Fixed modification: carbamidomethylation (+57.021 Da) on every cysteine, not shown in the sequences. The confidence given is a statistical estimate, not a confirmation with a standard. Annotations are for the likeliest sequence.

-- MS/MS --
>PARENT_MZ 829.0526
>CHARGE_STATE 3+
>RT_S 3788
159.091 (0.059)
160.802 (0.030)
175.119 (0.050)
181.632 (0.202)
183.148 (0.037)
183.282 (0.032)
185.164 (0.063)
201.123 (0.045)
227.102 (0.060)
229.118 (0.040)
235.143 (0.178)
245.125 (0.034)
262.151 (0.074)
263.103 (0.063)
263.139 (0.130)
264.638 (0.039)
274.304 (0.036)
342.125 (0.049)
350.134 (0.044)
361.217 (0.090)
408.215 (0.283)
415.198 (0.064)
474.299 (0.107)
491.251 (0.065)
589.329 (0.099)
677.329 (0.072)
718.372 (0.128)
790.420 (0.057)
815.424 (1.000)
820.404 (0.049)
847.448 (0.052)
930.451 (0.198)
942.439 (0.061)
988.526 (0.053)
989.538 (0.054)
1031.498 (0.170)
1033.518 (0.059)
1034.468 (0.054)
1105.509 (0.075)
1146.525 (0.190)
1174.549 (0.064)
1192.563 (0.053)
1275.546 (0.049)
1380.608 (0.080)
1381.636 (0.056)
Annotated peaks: {"y1 +R": 175.119, "y2 +S": 262.151, "y3 +V": 361.217, "y4 +I": 474.299, "y5 +D": 589.329, "y6 +E": 718.372, "y7 +P": 815.424, "y7(2+)": 408.215, "y8 +D": 930.451, "y9 +T": 1031.498, "y10 +D": 1146.525, "b2 +VY": 263.139, "b4 +LD": 491.251, "b5 +W": 677.329, "b9": 1105.509, "b2-H2O": 245.125, "b10-H2O": 1174.549, "a2": 235.143, "int(LD-CO)": 201.123, "int(PE)": 227.102, "int(LD)": 229.118, "int(FD)": 263.103, "int(SFD)": 350.134, "int(LDW)": 415.198, "imm. W": 159.091}
Possible sequences:
#1 VYLDWLEDASFDTDPEDIVSR, probability 99%
Modifications: none; Elemental formula: C111H161N25O40; Monoisotopic mass: 2484.1333 Da; Precursor error: +1.1 ppm; Bonds covered: 14 of 20; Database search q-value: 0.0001; Protein: Heat shock protein 70 homolog LHS1 (LHS1, P36016)

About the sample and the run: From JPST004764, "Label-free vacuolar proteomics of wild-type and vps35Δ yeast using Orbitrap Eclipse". This one is from Saccharomyces cerevisiae. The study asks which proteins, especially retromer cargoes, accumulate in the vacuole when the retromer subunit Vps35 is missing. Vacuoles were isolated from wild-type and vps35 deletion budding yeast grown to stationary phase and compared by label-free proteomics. For digestion, trypsin was used. MS instrument: Orbitrap Eclipse | fragmentation: HCD.